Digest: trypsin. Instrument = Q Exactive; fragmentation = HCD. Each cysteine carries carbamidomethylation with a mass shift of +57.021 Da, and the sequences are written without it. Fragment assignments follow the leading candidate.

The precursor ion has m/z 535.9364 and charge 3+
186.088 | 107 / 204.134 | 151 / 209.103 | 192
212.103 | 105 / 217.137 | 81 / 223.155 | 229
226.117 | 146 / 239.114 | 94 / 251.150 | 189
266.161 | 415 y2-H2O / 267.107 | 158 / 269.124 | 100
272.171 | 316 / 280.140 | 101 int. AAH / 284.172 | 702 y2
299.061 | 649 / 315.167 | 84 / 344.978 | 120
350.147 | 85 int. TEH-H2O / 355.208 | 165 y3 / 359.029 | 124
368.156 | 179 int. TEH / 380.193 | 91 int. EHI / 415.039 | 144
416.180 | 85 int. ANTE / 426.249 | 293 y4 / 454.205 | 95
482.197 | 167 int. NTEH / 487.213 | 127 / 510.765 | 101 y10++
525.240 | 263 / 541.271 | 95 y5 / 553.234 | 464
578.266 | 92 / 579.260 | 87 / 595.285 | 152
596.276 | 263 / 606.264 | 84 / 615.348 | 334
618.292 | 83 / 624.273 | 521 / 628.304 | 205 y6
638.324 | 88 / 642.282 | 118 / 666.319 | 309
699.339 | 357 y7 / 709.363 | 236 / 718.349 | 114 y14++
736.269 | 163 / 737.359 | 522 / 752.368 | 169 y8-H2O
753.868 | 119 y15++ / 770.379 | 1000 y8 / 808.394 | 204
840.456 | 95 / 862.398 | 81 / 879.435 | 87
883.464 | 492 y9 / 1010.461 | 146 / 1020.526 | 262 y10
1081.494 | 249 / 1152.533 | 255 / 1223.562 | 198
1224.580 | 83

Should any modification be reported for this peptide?
None.

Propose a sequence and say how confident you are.
VAANTEHIAASDAAHK - firm, 99%

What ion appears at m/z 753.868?
m/z 753.868 = y15++; the last 15 residues (AANTEHIAASDAAHK), charge 2+.